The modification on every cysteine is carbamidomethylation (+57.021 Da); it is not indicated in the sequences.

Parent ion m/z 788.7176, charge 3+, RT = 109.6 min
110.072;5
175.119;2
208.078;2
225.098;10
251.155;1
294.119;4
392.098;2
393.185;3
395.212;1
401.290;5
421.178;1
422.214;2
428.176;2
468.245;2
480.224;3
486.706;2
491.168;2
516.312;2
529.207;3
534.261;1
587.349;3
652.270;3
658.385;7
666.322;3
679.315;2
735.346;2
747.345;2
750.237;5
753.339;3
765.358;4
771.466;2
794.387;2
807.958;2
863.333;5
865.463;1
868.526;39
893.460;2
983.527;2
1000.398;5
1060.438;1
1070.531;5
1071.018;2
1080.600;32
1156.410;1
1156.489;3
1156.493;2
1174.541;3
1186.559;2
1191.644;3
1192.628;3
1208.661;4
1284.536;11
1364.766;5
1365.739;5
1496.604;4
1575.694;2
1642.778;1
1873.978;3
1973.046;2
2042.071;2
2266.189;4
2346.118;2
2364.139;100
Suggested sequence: SHS(ph)VSGDLHGVQPDPIAADILR
Est. probability: 98%
Could also be: -
Molecular formula: C98H159N30O36P | Theoretical neutral mass: 2363.1271 Da | Precursor error: +1.6 ppm | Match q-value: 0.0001 | From protein: AMP deaminase (AMPD, O80452) | Protein's organism: Arabidopsis thaliana
Fragment assignments: imm(H) (110.07) | y1 (175.12) | b2 (225.10) | b3-H3PO4 (294.12) | b3 (392.10) | b4-H3PO4 (393.19) | y3 (401.29) | internal HGVQ (422.21) | internal PIAAD (468.25) | b5-H3PO4 (480.22) | b4 (491.17) | y4 (516.31) | b10++ (529.21) | y5 (587.35) | b7-H3PO4 (652.27) | y6 (658.39) | b7 (750.24) | b8-H3PO4 (765.36) | y7 (771.47) | y15++ (807.96) | b8 (863.33) | y16++ (865.46) | y8 (868.53) | b9 (1000.40) | y20++ (1070.53) | y10 (1080.60) | b11 (1156.49) | b12-H3PO4 (1186.56) | y11-NH3 (1191.64) | y11 (1208.66) | b12 (1284.54) | y13 (1364.77) | b14 (1496.60) | y18 (1873.98) | y19 (1973.05) | y20-H3PO4 (2042.07) | precursor (2364.14)

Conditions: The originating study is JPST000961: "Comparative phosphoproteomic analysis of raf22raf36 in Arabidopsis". Sampled organism(s): Arabidopsis thaliana. Phosphopeptide-enriched protein digests from Arabidopsis plants analysed by LC-MS/MS on a TripleTOF 5600. Digest: trypsin. Instrument | TripleTOF 5600.